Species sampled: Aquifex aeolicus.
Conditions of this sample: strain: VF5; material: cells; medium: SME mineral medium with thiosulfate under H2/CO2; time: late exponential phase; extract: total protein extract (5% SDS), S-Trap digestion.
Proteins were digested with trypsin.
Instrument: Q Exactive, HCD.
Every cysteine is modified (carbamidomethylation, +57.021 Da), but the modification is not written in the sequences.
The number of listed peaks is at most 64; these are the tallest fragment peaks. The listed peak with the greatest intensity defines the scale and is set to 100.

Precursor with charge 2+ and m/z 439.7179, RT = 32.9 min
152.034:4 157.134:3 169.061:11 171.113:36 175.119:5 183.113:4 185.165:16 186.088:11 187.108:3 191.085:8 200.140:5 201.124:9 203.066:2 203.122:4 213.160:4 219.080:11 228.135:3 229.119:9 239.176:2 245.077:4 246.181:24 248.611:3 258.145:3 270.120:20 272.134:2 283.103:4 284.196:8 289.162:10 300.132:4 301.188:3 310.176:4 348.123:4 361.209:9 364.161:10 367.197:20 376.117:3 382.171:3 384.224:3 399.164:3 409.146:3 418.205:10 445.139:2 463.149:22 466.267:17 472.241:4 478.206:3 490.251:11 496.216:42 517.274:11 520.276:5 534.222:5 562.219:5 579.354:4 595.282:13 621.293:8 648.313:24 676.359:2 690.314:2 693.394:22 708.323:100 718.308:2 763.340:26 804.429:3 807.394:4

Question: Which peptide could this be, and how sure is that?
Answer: AVSMEDVK (0.99)

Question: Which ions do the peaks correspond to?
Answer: y2 at 246.181, y3 at 361.209, y4 at 490.251, y5 at 621.293, y6 at 708.323, y7 at 807.394, b2 at 171.113, b3 at 258.145, y4-H2O at 472.241, y6-H2O at 690.314, SME internal at 348.123, MED internal at 376.117, SMED internal at 463.149

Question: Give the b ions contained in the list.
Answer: b2 and b3.

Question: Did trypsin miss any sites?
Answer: None present.

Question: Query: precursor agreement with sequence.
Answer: m/z (calc) = 439.7180; error = -0.3 ppm.